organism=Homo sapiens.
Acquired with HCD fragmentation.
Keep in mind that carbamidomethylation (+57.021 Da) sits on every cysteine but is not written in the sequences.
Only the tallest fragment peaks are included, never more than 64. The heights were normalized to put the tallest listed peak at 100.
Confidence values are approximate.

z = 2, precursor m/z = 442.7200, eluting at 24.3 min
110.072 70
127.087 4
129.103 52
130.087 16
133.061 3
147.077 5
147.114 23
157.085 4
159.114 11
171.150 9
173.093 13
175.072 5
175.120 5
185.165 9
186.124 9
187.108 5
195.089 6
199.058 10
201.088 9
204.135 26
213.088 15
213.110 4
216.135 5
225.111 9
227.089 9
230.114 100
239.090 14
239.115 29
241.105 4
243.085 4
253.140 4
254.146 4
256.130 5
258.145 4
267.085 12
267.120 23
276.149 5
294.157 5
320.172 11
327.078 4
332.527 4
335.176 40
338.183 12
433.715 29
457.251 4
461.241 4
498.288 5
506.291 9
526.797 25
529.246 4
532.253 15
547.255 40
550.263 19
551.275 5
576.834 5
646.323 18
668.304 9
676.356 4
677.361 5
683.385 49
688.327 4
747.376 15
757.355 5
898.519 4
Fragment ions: 147.114 [y1 +K] | 204.135 [y2 +G] | 335.176 [y3 +M] | 547.255 [y5 +PD] | 646.323 [y6 +V] | 747.376 [y7 +T] | 239.115 [b2 +HT] | 338.183 [b3 +V] | 550.263 [b5 +PD] | 129.103 [y1-H2O] | 130.087 [y1-NH3] | 186.124 [y2-H2O] | 187.108 [y2-NH3] | 529.246 [y5-H2O] | 320.172 [b3-H2O] | 532.253 [b5-H2O] | 433.715 [parent-H2O++] | 213.088 [internal-PD] | 110.072 [Imm-H]
Call: HTVPDMGK
Reliability: 0.99
Formula: C37H61N11O12S
Intensity explained: 50%
Backbone bonds with an ion: 6 of 7